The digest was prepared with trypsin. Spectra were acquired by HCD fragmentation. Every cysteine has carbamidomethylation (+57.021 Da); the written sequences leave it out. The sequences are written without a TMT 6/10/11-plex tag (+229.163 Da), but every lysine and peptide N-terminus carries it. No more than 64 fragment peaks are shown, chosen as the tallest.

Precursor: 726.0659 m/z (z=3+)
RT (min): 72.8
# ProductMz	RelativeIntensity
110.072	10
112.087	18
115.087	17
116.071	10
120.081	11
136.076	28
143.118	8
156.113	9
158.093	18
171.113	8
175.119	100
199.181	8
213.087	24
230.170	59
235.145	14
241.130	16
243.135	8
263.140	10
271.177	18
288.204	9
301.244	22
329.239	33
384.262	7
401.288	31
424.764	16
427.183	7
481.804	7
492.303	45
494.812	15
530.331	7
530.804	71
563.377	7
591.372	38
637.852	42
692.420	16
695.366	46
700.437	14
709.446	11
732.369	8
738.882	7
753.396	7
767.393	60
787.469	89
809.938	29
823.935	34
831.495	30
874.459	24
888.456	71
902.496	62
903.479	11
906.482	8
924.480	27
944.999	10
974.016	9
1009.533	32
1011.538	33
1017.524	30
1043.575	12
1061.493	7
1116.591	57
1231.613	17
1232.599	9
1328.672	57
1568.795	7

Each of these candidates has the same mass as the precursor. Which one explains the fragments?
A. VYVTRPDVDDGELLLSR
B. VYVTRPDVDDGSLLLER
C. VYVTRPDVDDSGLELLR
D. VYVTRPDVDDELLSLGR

VYVTRPDVDDSGLELLR (C). The counts of b and y ions that match are 16 for A, 19 for B, 25 for C and 16 for D.

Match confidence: 0.99
Matched peaks: 112.087 imm. R-NH3, 136.076 imm. Y, 143.118 internal-GL-CO, 158.093 y1-NH3, 171.113 internal-GL, 175.119 y1, 213.087 internal-PD, 230.170 tag ion, 235.145 internal-YV-CO, 243.135 internal-LE, 263.140 internal-YV, 271.177 y2-NH3, 288.204 y2, 301.244 a1, 329.239 b1, 384.262 y3-NH3, 401.288 y3, 424.764 b5²⁺, 427.183 internal-PDVD, 492.303 b2, 530.331 y4, 530.804 b7²⁺, 563.377 a3, 591.372 b3, 637.852 b9²⁺, 692.420 b4, 695.366 b10²⁺, 700.437 y6, 738.882 b11²⁺, 767.393 b12²⁺, 787.469 y7, 823.935 b13²⁺, 831.495 b5-NH3, 888.456 b14²⁺, 902.496 y8, 924.480 y16²⁺, 944.999 b15²⁺, 1017.524 y9, 1043.575 b7-NH3, 1116.591 y10, 1231.613 y11, 1328.672 y12, 1568.795 y14-NH3